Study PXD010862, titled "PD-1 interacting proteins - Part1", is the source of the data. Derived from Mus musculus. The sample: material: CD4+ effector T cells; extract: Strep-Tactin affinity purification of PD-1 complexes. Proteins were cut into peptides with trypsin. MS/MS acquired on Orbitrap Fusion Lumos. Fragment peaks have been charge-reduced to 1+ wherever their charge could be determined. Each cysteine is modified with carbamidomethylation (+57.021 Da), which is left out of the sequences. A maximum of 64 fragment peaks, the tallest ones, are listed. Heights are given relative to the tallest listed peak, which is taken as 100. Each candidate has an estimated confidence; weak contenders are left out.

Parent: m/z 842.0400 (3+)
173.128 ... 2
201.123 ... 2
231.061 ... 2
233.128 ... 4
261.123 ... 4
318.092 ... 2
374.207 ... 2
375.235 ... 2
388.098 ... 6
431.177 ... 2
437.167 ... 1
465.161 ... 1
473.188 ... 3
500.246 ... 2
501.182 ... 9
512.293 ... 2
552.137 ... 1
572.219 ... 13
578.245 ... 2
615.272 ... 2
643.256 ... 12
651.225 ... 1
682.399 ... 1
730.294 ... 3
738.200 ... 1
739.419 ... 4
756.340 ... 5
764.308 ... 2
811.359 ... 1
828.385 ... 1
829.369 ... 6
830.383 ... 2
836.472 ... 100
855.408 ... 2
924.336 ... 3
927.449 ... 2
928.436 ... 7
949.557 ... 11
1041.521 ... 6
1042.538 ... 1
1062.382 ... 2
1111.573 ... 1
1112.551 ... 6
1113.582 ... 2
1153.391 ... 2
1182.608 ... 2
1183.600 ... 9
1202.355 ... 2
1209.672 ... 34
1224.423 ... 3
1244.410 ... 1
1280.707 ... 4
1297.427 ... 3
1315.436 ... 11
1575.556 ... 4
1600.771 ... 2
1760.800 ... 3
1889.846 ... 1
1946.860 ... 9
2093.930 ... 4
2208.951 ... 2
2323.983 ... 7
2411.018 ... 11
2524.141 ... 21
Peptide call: ISDDFGECCCAPYLPGGLHSLR
Posterior probability: 0.99
Could also be: n/a
Modified residues: only the fixed ones
Calculated monoisotopic mass: 2523.0981 Da
Precursor error: +0.0 ppm
Matched intensity: 65%
Bonds covered: 16 of 21
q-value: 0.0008
Species: Mus musculus
Order not fixed by the main ion series: P12-Y13, G17-L18, S20-R22
Ion assignments: 173.128 = a2 | 201.123 = b2 | 231.061 = internal DD | 233.128 = internal PY-CO | 261.123 = internal PY | 318.092 = internal SDD | 374.207 = internal PYL | 375.235 = y3 | 431.177 = b4 | 465.161 = internal SDDF | 512.293 = y4 | 552.137 = internal CCCA | 578.245 = b5 | 682.399 = y6 | 739.419 = y7 | 764.308 = b7 | 836.472 = y8 | 924.336 = b8 | 949.557 = y9 | 1209.672 = y11 | 1244.410 = b10 | 1280.707 = y12 | 1297.427 = b11-H2O | 1315.436 = b11 | 1575.556 = b13 | 1600.771 = y14 | 1760.800 = y15 | 1889.846 = y16 | 1946.860 = y17 | 2093.930 = y18 | 2208.951 = y19 | 2323.983 = y20 | 2411.018 = y21